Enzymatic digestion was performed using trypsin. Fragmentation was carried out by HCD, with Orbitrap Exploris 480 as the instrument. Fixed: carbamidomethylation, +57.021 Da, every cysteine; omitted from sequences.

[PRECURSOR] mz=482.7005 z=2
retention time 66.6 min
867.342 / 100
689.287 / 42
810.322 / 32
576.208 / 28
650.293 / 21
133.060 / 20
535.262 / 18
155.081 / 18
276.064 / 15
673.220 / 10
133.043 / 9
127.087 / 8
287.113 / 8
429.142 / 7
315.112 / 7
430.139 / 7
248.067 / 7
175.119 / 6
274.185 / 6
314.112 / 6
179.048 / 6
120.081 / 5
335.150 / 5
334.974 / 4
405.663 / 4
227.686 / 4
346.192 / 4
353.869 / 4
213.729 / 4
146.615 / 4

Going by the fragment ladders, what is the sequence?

The neutral mass calculated from the precursor m/z 482.7005 and charge 2+ is 963.386 Da.

y series, read from the C-terminus, starting from water plus a proton (19.018):
y1 175.119: +156.101 = R
y2 335.150: +160.031 = C(+57.02)
y4 535.262: +200.112 = a mass that would fit L/I + S, or T + V
y5 650.293: +115.031 = D
y6 810.322: +160.029 = C(+57.02)
y7 867.342: +57.020 = G
Step from the last y ion to MH+: 97.05 = P

b ions, from the N-terminus, starting at a proton (1.007):
b2 155.081: +154.074 = a mass that would fit G + P
b3 315.112: +160.031 = C(+57.02)
b4 430.139: +115.027 = D

Reading, N- to C-terminus: PGCD{200.112}CR (unresolved stretches are given as masses).

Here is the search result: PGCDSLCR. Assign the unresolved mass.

200.112: SL, 200.116 by calculation
Calculated mass 963.390 Da; observed 963.386 Da.

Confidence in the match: 99%
Peak annotations: {"y7": 867.342, "y6": 810.322, "y5": 650.293, "y4": 535.262, "b2": 155.081, "internal CD": 276.064, "immonium C(cam)": 133.043, "a2": 127.087, "a3": 287.113, "b3": 315.112, "b4": 430.139, "y1": 175.119, "y2": 335.150, "y6^2": 405.663}